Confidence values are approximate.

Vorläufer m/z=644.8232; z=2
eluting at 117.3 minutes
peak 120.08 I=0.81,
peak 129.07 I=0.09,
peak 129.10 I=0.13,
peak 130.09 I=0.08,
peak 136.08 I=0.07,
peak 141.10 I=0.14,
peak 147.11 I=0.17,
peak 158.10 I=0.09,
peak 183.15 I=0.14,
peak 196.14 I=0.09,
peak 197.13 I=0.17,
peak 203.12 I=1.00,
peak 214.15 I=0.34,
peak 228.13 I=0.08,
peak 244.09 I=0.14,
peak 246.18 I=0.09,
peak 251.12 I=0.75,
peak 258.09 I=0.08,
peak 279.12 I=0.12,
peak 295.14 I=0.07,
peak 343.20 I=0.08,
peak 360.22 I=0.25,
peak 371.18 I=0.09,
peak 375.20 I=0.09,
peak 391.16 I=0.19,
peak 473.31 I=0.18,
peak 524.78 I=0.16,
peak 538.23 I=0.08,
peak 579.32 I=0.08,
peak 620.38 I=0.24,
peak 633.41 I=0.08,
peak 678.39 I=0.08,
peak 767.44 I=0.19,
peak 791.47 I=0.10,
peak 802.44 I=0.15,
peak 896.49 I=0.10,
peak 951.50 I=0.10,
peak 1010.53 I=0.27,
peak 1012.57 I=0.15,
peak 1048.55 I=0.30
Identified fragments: y1+ +K = 147.11, y2+ +V = 246.18, y3+ +N = 360.22, y4+ +L = 473.31, y5+ +F = 620.38, y6+ +F = 767.44, y7+ +E = 896.49, y8+ +N = 1010.53, b2+ +FM = 279.12, y1-H2O+ = 129.10, y1-NH3+ = 130.09, y3-NH3+ = 343.20, a2+ = 251.12, internal-LN = 228.13, internal-NE = 244.09, internal-FF = 295.14, internal-FLN = 375.20, internal-NEF = 391.16, internal-NEFF = 538.23, immonium F = 120.08
Peptide candidates:
1. FMNEFFLNVK - 0.99
Modified residues: none; Chemical formula: C62H89N13O15S; Theoretical neutral mass: 1287.6322 Da; Intensity explained: 54%; Residues the ladder does not order: F1-M2
Likely interfering peptide: QIPC(+57.02)IVSMLTK (2+, m/z 645.35): y5+ = 579.32, y6+ = 678.39, y7+ = 791.47, y8+ = 951.50, y9+ = 1048.55

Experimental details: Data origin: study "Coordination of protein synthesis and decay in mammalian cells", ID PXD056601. The sample originates from Mus musculus. Digest: trypsin. Mass spectrometer Orbitrap Exploris 480, fragmentation HCD.